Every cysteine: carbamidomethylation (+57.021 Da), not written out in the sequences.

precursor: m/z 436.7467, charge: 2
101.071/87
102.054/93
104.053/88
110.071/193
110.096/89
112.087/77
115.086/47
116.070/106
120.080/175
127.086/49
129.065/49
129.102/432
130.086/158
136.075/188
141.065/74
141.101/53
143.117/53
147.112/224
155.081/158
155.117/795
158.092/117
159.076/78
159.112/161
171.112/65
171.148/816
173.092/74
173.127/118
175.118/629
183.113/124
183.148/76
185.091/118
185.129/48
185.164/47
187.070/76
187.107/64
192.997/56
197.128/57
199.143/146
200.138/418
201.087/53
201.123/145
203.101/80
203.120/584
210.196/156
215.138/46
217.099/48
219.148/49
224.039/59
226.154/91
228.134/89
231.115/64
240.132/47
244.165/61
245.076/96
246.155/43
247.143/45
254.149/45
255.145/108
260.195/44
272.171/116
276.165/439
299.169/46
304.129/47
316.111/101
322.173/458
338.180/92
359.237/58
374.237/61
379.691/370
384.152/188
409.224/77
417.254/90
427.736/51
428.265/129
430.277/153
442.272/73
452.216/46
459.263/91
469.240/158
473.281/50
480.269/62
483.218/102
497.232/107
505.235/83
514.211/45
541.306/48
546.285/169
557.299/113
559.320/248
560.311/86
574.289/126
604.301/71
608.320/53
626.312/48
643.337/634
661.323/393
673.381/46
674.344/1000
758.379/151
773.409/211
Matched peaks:
102.054  immonium E
112.087  immonium R-NH3
158.092  y1-NH3
171.148  a2
175.118  y1
199.143  b2
246.155  y2
316.111  int(DEA)
359.237  y3
427.736  prec-H2O++
430.277  y4
541.306  y5-H2O
559.320  y5
674.344  y6
773.409  y7
Suggested sequence: VVDEALAR
Confidence: almost certain
Other candidates: none
PTMs: none
Molecular formula: C37H65N11O13
Calculated monoisotopic mass: 871.4763 Da
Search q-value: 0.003
Protein match: Malignant fibrous histiocytoma-amplified sequence 1 homolog (Mfhas1, Q3V1N1)
Location: 571-578
Measured neutral mass: 871.479 Da
Order taken from the database: none

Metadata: The protease here was trypsin. Spectrometer: Q Exactive HF-X.